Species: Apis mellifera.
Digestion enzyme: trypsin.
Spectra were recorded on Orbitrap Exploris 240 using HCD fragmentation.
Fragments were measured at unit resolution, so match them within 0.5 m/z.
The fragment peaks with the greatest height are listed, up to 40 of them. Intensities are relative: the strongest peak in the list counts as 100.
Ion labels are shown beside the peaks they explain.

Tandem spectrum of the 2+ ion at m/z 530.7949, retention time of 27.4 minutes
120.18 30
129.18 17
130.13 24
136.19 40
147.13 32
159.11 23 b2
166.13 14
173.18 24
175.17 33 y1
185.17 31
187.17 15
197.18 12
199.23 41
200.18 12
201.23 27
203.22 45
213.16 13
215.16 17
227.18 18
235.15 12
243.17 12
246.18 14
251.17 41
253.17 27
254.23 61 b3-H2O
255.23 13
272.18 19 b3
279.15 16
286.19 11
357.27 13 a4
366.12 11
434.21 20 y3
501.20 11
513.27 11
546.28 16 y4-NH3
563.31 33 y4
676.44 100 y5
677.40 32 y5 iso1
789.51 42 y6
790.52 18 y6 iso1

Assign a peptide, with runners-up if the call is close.
ASLILEQMR (confident, 99%)

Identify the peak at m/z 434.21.
m/z 434.21, ion y3, the last 3 residues (QMR), charge 1+.